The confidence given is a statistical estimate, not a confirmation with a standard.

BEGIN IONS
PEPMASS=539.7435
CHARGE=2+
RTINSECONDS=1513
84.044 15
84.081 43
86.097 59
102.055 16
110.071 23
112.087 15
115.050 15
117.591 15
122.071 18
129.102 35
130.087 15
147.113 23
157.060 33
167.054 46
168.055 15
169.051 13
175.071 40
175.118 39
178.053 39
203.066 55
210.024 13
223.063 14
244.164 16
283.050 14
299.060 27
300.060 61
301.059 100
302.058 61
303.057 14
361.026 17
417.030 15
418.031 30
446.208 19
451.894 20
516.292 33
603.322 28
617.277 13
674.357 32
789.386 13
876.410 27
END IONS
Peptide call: SDSDASPLMR
Reliability: firm, 99%
Mods: none; Explained intensity: 30%; Cleavages seen: 6 of 9; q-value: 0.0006; Protein: DNA mismatch repair protein MutS (mutS, A0A0K2GIR2); Location: 2-11
Fragment assignments: 175.118 [y1 +R], 516.292 [y4 +PLM], 603.322 [y5 +S], 674.357 [y6 +A], 789.386 [y7 +D], 876.410 [y8 +S], 203.066 [b2 +SD], 175.071 [a2], 86.097 [immonium L/I], 112.087 [immonium R-NH3]

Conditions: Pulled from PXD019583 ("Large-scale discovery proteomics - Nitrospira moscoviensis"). In terms of species, the sample is from Nitrospira moscoviensis. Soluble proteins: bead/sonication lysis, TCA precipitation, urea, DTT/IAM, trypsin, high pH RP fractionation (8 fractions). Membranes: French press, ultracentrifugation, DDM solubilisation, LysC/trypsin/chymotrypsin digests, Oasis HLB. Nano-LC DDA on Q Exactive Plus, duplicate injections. Enzyme: trypsin.